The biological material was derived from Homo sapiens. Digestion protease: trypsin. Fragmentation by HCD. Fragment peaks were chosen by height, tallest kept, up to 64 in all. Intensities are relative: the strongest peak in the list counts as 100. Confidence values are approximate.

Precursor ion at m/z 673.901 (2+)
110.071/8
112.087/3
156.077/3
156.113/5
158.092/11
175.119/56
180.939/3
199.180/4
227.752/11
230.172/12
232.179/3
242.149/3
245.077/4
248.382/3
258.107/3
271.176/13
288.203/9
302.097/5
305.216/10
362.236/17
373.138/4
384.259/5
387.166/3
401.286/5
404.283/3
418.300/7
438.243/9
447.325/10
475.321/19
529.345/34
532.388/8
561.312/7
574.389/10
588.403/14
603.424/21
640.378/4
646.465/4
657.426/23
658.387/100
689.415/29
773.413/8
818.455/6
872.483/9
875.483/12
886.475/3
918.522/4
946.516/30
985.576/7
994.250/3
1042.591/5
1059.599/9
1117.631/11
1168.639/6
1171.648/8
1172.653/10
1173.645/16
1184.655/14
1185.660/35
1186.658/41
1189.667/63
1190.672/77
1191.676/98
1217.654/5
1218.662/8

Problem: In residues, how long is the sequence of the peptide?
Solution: Its length is 10 residues.

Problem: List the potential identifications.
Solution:
1. [+304.2071]-GIVDEGALLR - 99%

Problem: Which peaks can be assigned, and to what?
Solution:
mz,ion
112.087,immonium R-NH3
158.092,y1-NH3+
175.119,y1+
242.149,GAL internal
245.077,DE internal
258.107,EGA internal
271.176,y2-NH3+
288.203,y2+
302.097,DEG internal
305.216,tag ion
362.236,b1+
373.138,DEGA internal
384.259,y3-NH3+
401.286,y3+
447.325,a2+
475.321,b2+
529.345,y5+
574.389,b3+
640.378,y6-H2O+
658.387,y6+
689.415,b4+
773.413,y7+
818.455,b5+
872.483,y8+
875.483,b6+
918.522,a7+
946.516,b7+
1059.599,b8+